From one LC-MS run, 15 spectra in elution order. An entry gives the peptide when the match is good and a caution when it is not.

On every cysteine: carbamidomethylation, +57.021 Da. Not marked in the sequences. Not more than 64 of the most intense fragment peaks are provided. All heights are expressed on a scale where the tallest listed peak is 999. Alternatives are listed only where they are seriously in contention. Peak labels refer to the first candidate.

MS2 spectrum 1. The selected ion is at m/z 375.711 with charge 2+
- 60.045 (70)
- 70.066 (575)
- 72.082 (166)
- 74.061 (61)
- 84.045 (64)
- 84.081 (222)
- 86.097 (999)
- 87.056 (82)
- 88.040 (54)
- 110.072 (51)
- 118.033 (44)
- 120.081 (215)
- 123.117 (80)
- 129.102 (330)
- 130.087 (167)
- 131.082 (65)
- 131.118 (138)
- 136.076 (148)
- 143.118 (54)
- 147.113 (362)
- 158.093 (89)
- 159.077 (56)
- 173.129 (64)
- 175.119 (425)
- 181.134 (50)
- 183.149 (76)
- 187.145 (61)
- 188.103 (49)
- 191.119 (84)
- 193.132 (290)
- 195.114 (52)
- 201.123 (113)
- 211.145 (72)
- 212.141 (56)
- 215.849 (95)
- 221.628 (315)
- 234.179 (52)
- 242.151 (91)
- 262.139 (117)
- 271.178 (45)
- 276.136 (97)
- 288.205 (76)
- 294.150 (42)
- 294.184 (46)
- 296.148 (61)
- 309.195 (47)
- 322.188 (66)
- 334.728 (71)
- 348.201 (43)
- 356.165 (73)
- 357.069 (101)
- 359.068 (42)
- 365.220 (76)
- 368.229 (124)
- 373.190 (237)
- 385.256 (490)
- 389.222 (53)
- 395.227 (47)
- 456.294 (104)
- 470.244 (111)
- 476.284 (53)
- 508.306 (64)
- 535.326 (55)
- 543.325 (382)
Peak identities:
86.097: L/I immonium
147.113: y1
129.102: y1-H2O
84.081: K-NH3 immonium
120.081: F immonium
130.087: y1-NH3
242.151: internal GIA
87.056: a1
365.220: y3
74.061: T immonium
535.326: y5
188.103: a2
294.184: y2
Interpretation: NTGIAFK (0.60); something unlisted (0.40)
Further peaks fit a co-eluting peptide: KM[+15.9949]PPLSAPLR (3+), giving y1 175.119, b2 276.136, y2 288.205, b3 373.190, y3 385.256, y4 456.294, b4 470.244, y5 543.325

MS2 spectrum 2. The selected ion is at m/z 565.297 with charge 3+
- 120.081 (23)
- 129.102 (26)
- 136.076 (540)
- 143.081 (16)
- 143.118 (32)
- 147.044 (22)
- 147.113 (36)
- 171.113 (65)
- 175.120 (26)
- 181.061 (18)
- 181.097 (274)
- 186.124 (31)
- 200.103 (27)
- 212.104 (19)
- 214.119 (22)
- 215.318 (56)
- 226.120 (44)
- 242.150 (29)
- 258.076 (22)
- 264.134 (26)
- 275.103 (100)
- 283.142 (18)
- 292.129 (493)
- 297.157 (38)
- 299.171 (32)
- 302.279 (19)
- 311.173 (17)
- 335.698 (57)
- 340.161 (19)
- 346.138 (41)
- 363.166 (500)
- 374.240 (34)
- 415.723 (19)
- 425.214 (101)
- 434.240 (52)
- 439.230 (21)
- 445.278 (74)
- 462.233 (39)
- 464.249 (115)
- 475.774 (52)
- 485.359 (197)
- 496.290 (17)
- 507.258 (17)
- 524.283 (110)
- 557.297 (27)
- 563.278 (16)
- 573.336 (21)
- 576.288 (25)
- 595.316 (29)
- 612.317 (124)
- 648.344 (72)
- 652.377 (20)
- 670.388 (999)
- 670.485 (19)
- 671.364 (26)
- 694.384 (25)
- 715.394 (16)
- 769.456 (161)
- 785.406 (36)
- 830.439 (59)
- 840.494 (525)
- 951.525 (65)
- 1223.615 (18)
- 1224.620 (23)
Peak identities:
136.076: Y immonium
612.317: y13++
648.344: y6
171.113: b2
785.406: y7
143.118: a2
242.150: b3
175.120: y1
Interpretation: VAAASAPGGGAVHPAYAAR (0.65); something unlisted (0.35)

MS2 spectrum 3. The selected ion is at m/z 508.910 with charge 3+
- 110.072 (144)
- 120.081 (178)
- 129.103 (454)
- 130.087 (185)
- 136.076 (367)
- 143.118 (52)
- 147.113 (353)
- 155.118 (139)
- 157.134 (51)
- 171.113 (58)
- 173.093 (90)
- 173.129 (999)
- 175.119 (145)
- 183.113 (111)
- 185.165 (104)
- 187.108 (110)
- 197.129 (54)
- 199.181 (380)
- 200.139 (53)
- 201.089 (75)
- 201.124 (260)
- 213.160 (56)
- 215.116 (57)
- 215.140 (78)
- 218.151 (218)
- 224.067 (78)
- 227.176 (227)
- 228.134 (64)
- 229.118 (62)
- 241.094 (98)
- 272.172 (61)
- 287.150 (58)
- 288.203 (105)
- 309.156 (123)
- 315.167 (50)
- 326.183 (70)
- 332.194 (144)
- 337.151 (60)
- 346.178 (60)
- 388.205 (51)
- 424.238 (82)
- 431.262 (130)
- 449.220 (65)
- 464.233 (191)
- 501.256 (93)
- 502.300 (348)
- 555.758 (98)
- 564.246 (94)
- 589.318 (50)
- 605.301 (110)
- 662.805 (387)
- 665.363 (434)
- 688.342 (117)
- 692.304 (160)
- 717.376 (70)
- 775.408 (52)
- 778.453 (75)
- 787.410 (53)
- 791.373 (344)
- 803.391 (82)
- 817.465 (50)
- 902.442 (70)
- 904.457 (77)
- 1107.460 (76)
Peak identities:
173.129: a2
129.103: y1-H2O
662.805: y11++
136.076: Y immonium
147.113: y1
201.124: b2
218.151: y2
130.087: y1-NH3
183.113: b2-H2O
555.758: y9++
902.442: b8-H2O
200.139: y2-H2O
Interpretation: SIDVYGREEEEAK (0.90)
Further peaks fit a co-eluting peptide: LLVQDCAAK (2+), giving b2 227.176, y4 449.220, y5 564.246, y6 692.304, y7 791.373, y8 904.457

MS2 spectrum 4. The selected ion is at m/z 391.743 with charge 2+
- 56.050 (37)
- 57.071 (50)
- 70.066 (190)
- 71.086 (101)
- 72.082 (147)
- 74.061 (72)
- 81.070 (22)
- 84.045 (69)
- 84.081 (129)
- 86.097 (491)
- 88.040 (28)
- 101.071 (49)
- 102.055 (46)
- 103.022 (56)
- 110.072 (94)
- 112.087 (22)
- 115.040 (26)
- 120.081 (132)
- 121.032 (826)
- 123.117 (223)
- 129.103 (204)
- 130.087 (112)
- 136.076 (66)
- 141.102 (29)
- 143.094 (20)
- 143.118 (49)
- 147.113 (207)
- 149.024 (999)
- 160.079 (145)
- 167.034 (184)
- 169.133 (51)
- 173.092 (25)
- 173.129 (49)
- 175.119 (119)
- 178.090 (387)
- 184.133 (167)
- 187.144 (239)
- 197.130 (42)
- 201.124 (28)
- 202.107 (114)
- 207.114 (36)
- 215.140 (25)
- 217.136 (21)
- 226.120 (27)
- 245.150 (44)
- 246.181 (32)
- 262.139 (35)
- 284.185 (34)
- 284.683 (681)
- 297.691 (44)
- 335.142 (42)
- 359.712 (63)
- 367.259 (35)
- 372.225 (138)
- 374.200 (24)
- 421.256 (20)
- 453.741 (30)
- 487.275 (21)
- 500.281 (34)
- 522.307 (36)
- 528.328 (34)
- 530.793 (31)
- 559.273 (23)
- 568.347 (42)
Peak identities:
86.097: L/I immonium
187.144: a2
147.113: y1
129.103: y1-H2O
70.066: P immonium
72.082: V immonium
372.225: y4
84.081: K-NH3 immonium
130.087: y1-NH3
74.061: a1
197.130: b2-H2O
568.347: y6
201.124: y2-NH3
226.120: internal PGA
215.140: b2
Interpretation: TIPVPGAK (0.30); something unlisted (0.70)

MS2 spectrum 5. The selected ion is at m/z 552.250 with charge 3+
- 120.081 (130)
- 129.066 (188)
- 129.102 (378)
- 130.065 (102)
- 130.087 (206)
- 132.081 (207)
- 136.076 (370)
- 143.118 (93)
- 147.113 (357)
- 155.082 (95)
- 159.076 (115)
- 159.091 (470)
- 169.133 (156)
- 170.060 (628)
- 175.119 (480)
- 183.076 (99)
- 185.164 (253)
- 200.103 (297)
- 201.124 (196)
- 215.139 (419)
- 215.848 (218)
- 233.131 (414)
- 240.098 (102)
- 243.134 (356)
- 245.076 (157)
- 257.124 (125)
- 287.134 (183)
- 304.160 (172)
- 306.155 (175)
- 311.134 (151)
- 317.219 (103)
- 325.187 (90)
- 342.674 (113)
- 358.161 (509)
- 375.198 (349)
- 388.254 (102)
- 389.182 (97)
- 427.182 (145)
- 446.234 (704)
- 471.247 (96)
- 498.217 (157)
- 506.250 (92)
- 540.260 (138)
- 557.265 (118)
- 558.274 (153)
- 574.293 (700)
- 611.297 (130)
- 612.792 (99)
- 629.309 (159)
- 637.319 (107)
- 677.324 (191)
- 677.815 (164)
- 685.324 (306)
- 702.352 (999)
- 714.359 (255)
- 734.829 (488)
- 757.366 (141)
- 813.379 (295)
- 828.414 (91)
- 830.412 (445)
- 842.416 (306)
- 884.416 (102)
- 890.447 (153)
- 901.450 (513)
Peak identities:
734.829: y13++
159.091: W immonium
129.102: y1-H2O
136.076: Y immonium
147.113: y1
130.087: y1-NH3
677.324: y12++
317.219: y3
388.254: y4
612.792: y11++
Interpretation: WDEDRDEGTYAGIK (0.90)

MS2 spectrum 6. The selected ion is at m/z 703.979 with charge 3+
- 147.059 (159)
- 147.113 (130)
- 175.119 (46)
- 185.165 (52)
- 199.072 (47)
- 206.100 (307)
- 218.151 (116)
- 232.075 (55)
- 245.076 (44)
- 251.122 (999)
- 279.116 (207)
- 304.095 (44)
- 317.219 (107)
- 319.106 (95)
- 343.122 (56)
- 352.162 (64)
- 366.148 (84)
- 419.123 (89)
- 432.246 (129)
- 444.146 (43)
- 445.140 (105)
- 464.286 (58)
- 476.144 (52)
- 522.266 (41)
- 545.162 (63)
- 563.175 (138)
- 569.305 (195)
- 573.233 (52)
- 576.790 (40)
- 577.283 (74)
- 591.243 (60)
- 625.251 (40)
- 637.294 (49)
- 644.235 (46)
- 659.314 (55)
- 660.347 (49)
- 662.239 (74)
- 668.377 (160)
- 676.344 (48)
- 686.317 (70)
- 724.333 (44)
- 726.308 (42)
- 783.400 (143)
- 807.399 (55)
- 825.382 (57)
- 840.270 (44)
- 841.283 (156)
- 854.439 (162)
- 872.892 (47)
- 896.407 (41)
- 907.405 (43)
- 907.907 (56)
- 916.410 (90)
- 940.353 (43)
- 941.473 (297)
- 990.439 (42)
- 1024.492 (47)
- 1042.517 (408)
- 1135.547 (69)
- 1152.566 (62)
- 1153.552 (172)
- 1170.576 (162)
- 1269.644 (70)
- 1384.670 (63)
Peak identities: nothing assigned
Interpretation: not identified

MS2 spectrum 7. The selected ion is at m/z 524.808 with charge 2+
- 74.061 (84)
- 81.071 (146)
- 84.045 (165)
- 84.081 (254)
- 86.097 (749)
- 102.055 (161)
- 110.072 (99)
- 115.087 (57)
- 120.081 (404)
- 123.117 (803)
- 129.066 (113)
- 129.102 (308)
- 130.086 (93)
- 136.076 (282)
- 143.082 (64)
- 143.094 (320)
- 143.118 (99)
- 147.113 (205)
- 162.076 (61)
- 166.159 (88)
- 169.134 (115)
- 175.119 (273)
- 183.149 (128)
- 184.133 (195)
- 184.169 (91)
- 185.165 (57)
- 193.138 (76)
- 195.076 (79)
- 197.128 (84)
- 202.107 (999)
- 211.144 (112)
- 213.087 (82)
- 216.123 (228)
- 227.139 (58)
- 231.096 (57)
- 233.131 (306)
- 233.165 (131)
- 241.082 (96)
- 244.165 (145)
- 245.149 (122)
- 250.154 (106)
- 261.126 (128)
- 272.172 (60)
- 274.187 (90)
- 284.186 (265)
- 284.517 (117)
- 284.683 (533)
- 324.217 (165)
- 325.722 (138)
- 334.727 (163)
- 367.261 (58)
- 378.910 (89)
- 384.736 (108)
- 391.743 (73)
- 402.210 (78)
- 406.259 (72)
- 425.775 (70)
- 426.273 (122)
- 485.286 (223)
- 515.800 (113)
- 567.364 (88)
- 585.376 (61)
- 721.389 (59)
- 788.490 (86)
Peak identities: nothing assigned
Interpretation: unknown

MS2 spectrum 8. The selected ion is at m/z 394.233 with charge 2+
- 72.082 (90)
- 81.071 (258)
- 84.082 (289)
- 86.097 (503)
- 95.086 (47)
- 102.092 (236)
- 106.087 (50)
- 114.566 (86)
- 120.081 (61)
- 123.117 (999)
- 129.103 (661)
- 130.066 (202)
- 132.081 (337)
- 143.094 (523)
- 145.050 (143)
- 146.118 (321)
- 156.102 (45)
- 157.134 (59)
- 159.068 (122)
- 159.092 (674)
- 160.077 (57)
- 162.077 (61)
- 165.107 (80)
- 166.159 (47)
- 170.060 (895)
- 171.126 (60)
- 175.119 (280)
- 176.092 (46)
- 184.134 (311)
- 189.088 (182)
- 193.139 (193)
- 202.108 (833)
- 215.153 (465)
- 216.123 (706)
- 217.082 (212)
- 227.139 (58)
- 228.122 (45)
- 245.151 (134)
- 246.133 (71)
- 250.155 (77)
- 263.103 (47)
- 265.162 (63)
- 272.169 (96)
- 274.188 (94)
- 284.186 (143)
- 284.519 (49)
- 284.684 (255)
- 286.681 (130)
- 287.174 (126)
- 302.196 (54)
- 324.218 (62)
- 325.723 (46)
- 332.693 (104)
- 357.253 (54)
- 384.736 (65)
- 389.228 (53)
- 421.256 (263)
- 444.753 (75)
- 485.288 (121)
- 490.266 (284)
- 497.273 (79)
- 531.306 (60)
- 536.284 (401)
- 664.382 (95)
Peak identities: nothing assigned
Interpretation: unassigned

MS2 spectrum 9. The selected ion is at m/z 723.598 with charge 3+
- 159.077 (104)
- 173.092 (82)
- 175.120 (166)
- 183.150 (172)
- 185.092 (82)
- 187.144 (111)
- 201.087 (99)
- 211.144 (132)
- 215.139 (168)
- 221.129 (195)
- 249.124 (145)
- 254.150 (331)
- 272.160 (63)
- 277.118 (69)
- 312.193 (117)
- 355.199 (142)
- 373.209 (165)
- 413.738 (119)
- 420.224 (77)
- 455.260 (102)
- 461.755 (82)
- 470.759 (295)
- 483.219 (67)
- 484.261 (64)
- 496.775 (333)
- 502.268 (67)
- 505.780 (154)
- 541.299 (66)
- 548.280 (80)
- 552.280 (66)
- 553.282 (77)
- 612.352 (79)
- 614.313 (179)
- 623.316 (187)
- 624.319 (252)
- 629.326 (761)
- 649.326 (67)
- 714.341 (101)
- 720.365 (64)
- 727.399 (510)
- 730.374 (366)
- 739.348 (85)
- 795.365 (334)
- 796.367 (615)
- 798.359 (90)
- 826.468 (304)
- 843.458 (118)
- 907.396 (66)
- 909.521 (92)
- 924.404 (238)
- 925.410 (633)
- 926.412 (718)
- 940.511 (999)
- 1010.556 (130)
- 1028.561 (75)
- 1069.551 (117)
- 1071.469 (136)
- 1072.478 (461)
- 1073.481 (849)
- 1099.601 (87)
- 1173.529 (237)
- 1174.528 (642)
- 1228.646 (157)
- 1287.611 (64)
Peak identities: nothing assigned
Interpretation: no reliable match
Seems to contain ions of: KGEIDAIVTTAEPLTPQQEK (3+), giving b6 614.313, y5 629.326, b7 727.399, y6 730.374, b8 826.468, y7 843.458, y8 940.511, b10 1028.561, y9 1069.551, b11 1099.601, b12 1228.646

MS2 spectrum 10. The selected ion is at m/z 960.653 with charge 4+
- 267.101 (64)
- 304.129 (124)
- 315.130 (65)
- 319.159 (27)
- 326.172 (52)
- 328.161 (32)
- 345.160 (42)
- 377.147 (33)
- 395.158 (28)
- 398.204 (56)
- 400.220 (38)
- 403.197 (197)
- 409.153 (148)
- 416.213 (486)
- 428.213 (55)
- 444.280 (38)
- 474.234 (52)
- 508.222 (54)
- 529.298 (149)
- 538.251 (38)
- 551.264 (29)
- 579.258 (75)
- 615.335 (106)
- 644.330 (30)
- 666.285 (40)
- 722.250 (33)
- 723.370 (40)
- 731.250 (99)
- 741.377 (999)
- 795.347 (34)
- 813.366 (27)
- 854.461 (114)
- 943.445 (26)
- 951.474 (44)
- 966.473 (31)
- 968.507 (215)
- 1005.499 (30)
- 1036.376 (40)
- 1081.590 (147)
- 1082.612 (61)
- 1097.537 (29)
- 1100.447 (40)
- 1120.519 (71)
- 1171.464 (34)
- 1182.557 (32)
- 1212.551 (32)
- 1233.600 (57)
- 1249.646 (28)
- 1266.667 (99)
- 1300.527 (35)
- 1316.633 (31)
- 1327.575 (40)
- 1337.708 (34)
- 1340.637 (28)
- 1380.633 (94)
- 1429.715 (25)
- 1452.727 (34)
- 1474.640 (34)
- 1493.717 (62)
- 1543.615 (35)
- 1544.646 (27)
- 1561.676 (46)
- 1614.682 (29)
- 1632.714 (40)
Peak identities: nothing assigned
Interpretation: no confident match
Seems to contain ions of: AGADIIM[+15.9949]LDNFEPEELK (2+), giving b4 315.130, b5 428.213, y5 615.335, y9 1120.519, y10 1233.600, y11 1380.633, y12 1493.717

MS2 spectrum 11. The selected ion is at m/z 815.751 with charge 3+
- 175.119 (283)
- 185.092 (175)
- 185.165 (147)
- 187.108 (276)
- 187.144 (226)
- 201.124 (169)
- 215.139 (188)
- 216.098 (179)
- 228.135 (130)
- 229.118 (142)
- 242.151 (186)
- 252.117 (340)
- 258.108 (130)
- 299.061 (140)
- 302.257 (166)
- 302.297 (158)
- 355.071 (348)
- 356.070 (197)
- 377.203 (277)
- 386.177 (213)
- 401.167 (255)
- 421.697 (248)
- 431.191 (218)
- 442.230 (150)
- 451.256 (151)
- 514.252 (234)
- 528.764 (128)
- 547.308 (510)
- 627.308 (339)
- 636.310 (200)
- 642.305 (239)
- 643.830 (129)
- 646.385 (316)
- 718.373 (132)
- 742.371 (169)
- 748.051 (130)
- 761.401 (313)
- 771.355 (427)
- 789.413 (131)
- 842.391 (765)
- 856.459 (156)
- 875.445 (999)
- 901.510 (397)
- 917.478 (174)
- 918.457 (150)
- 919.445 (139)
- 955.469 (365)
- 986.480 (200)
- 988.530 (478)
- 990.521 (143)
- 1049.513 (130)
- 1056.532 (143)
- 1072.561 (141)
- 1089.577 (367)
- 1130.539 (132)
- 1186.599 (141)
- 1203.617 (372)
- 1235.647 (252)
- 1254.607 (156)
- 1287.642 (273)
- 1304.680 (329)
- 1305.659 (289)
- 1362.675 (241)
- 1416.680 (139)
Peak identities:
875.445: y8
547.308: y5
988.530: y9
1203.617: y11
1089.577: y10
1304.680: y12
761.401: y7
377.203: y3
187.108: b2
1287.642: y12-NH3
401.167: internal PSSE
642.305: internal PSSELQ
514.252: internal PSSEL
442.230: internal LQEA
1072.561: y10-NH3
1186.599: y11-NH3
643.830: y12-H2O++
Interpretation: SVPSSELQEAITNTLNDVGLTEK (0.90)

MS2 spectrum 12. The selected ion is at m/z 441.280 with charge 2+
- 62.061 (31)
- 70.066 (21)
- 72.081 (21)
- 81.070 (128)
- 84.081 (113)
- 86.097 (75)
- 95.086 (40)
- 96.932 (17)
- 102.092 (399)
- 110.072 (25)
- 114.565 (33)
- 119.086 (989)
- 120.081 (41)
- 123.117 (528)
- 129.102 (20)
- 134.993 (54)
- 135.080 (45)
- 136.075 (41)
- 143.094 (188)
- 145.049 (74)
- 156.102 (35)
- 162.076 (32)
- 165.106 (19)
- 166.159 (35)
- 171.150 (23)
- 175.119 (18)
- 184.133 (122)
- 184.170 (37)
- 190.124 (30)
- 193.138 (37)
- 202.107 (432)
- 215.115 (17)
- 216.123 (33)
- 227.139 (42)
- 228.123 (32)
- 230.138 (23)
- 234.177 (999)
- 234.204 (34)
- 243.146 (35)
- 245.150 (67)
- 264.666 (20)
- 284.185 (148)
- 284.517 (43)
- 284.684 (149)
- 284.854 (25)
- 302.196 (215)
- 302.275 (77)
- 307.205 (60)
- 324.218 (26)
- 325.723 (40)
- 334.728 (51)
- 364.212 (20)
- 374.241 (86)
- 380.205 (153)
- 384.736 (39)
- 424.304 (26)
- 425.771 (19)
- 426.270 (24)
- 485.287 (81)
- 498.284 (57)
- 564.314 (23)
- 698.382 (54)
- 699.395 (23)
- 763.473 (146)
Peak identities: nothing assigned
Interpretation: none found

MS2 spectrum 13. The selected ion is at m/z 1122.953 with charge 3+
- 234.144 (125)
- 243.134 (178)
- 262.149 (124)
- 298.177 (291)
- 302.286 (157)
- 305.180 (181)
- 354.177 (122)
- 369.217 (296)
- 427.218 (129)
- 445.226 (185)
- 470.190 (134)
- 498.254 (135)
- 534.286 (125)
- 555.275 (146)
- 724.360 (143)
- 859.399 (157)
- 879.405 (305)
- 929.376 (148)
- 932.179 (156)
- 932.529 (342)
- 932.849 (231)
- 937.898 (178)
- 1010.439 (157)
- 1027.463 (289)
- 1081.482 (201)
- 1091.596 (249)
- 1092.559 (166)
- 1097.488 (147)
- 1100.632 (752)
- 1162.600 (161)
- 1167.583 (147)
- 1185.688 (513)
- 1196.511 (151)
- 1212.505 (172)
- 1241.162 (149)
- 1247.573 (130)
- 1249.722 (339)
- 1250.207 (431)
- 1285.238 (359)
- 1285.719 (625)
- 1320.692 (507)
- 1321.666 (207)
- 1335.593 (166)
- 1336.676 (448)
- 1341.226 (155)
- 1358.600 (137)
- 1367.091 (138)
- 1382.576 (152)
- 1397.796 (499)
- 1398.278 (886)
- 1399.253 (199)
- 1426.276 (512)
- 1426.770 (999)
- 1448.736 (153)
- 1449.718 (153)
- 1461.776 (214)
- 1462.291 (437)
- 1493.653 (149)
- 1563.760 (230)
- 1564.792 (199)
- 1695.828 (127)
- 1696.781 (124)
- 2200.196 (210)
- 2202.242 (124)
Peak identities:
1426.770: y29++ 13C
1100.632: y22++
1185.688: y24++
1426.276: y29++
1320.692: y14
1397.796: y28++
1285.238: y26++
1249.722: y25++
298.177: b3-H2O
1091.596: y11
1461.776: b15-NH3
2200.196: y22
445.226: b4
1162.600: y12
1167.583: b12
555.275: b6-H2O
498.254: b5-H2O
427.218: b4-H2O
354.177: internal AGPQ
Interpretation: TTLEAGPQAQGLPLTLLVDKGTASAAEVFAAAVR (0.90)

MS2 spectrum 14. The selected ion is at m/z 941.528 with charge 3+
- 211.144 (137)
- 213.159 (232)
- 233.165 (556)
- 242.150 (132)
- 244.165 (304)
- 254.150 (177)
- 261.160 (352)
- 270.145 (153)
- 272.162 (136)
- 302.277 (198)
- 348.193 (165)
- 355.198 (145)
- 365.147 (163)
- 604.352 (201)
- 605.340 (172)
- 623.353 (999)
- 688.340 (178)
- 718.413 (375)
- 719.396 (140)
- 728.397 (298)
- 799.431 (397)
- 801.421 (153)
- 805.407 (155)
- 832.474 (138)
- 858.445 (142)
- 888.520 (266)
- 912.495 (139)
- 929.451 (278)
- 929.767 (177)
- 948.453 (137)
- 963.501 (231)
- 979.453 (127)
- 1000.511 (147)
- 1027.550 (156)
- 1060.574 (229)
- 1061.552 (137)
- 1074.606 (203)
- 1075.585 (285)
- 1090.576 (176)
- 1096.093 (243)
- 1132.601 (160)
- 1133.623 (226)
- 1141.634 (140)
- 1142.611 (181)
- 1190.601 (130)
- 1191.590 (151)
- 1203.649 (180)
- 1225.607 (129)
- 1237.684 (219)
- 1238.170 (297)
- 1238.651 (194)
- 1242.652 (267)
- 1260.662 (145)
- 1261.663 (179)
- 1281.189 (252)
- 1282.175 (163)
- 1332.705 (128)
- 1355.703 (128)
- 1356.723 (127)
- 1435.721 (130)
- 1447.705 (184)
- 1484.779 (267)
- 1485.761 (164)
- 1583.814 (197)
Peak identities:
623.353: y5
1242.652: y11
1484.779: y13
213.159: b2
605.340: y5-H2O
1027.550: y9
1225.607: y11-NH3
Interpretation: VIGTLLGTVTANVVEITNSFAVPHLEK (0.60); something unlisted (0.40)

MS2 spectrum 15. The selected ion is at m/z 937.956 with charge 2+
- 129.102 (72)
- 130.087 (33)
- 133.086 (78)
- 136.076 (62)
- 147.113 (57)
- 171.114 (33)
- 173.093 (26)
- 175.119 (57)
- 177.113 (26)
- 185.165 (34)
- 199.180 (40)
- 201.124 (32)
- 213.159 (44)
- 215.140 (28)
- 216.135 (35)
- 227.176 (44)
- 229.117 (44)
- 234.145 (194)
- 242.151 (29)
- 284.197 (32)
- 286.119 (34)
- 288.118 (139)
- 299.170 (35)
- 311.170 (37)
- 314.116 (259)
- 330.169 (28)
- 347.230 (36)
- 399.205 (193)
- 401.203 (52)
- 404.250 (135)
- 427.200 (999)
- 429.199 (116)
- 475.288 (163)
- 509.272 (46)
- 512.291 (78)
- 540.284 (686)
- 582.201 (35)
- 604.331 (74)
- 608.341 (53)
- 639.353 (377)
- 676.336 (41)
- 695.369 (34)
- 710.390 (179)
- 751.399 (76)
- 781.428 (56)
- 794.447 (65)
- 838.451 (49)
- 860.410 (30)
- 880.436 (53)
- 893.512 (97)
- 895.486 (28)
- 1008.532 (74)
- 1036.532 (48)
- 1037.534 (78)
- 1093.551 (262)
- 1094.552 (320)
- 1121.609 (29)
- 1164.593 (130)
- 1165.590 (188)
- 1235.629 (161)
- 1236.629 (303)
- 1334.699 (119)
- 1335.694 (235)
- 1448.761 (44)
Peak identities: nothing assigned
Interpretation: unassigned

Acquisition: Sample species: Ectocarpus siliculosus. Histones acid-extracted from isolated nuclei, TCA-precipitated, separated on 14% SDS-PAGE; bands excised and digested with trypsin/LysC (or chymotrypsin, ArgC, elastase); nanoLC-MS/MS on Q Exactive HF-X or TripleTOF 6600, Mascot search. Proteins were cut into peptides with trypsin. For these measurements the instrument was Q Exactive HF-X and fragmentation was done by HCD.